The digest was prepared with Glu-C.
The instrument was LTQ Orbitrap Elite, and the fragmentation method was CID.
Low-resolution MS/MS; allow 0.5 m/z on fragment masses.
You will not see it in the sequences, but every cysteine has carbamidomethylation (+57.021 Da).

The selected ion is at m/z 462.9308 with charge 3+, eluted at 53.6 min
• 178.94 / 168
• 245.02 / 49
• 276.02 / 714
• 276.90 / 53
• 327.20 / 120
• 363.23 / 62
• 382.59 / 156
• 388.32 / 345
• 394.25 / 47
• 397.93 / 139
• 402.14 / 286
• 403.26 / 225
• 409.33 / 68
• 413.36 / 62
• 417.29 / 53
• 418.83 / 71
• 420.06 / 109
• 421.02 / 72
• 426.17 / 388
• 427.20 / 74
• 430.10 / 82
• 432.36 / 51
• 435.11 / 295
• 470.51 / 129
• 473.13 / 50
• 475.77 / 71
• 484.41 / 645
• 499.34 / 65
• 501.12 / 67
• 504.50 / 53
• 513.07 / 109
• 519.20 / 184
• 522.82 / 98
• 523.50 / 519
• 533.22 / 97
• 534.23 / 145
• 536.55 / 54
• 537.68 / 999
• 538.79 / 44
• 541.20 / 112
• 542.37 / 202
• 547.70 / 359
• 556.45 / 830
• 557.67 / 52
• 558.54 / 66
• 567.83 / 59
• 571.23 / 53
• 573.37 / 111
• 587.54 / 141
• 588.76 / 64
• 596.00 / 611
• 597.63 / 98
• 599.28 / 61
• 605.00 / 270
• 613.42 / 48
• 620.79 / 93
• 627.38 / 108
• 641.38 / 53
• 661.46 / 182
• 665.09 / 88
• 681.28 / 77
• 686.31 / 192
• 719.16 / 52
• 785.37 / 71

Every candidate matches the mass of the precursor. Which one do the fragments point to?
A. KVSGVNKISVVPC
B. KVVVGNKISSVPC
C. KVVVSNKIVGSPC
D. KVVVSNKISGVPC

Select C (KVVVSNKIVGSPC). Matches (b and y ions) = 7 for A, 9 for B, 13 for C and 11 for D.

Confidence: 0.99
Fragment matches:
m/z 178.94: y1
m/z 276.02: y2
m/z 420.06: y4
m/z 519.20: y5
m/z 327.20: b3
m/z 426.17: b4
m/z 627.38: b6
m/z 484.41: b9^2+
m/z 513.07: b10^2+
m/z 556.45: b11^2+
m/z 605.00: b12^2+
m/z 501.12: y5-H2O
m/z 620.79: y12-H2O^2+
m/z 596.00: b12-H2O^2+
m/z 427.20: b4 M+1